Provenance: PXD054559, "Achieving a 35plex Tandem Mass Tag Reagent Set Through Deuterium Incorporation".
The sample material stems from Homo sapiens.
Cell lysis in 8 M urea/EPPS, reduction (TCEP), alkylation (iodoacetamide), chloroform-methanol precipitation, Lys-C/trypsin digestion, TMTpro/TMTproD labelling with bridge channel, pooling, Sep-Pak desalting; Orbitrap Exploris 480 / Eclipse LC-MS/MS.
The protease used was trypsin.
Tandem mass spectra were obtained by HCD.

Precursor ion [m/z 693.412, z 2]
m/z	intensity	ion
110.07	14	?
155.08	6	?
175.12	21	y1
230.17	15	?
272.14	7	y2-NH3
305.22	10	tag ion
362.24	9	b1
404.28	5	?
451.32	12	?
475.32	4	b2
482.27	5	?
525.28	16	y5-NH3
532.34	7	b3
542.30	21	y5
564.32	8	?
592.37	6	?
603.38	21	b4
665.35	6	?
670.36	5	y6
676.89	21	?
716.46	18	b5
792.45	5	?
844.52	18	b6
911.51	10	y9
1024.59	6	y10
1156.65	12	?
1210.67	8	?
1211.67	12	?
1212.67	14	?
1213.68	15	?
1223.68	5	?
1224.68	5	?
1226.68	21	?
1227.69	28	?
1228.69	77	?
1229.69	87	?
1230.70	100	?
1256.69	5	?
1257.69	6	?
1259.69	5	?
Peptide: [TMTpro]-GLGAIQPGVNR
Probability correct: 99%
PTMs: a TMTpro tag on the N-terminus; Elemental formula: C54[13C]7H105N17[15N]2O17; Monoisotopic mass: 1384.8111 Da; Cleavages seen: 7 of 10; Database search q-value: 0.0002; Stretches of unproven order: P7-N10